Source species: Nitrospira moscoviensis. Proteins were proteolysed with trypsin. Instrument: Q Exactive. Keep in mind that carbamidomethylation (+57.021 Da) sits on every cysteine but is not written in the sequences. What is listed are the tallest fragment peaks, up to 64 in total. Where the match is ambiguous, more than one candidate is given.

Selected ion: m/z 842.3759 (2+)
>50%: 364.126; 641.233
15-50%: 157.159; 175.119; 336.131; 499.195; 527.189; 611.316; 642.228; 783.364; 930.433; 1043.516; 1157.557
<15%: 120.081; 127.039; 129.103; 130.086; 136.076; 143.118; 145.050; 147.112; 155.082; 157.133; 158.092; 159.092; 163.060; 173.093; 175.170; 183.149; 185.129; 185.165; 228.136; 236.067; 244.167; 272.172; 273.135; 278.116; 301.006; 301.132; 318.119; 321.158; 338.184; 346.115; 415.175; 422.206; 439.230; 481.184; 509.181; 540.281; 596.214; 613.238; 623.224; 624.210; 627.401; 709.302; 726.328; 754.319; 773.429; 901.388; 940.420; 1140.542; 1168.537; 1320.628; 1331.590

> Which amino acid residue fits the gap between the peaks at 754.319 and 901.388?
The difference is 147.069, which corresponds to phenylalanine (F), residue mass 147.068.

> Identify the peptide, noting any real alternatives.
[Gln->pyro-Glu]-QDHYNIFGDATTYR
Confidence: 99%

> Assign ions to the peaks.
[(120.081, "imm. F"), (136.076, "imm. Y"), (155.082, "AT-18 internal"), (158.092, "y1-17"), (173.093, "AT internal"), (175.119, "y1"), (228.136, "NI internal"), (273.135, "HY-28 internal"), (278.116, "YN internal"), (301.132, "HY internal"), (321.158, "y2-17"), (336.131, "a3"), (338.184, "y2"), (346.115, "b3-18"), (364.126, "b3"), (415.175, "HYN internal"), (422.206, "y3-17"), (439.230, "y3"), (499.195, "a4"), (509.181, "b4-18"), (527.189, "b4"), (540.281, "y4"), (611.316, "y5"), (613.238, "a5"), (623.224, "b5-18"), (624.210, "b5-17"), (641.233, "b5"), (754.319, "b6"), (783.364, "y7"), (901.388, "b7"), (930.433, "y8"), (1043.516, "y9"), (1140.542, "y10-17"), (1157.557, "y10"), (1320.628, "y11")]